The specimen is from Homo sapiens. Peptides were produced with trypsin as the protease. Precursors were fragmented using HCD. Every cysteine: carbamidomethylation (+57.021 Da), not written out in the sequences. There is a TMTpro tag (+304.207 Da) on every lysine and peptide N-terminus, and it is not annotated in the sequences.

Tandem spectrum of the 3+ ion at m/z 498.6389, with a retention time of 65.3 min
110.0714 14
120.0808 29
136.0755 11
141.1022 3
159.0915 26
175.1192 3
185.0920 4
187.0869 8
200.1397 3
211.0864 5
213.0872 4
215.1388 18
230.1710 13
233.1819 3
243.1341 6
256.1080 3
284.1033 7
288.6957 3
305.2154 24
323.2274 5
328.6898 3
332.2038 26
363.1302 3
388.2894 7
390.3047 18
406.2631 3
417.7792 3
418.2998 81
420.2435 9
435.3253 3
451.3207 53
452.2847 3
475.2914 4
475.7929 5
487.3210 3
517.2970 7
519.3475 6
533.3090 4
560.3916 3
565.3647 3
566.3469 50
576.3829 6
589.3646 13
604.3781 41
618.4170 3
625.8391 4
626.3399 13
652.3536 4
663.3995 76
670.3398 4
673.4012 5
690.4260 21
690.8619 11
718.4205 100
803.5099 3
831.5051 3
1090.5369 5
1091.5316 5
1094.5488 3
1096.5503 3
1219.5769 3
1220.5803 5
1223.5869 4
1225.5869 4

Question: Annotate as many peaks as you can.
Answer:
- 159.09: imm(W)
- 185.09: internal PD-CO
- 213.09: internal PD
- 305.22: whole tag
- 332.20: y3++
- 390.30: a1
- 418.30: b1
- 451.32: y1
- 566.35: y2
- 576.38: a2
- 604.38: b2
- 663.40: y3
- 690.43: a3
- 718.42: b3
- 803.51: a4
- 831.51: b4

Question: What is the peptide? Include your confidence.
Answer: LWNIPDK
P(correct): 0.98

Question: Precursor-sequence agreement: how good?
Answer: Calculated m/z: 498.6372; error: +3.3 ppm.

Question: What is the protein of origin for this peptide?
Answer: WD repeat-containing protein 44 (WDR44, Q5JSH3), residues 674 to 680.

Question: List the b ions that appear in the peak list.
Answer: b1, b2, b3 and b4.

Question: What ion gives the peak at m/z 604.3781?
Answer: The annotation at m/z 604.3781 is b2, which stands for the first 2 residues (LW), charge 1+.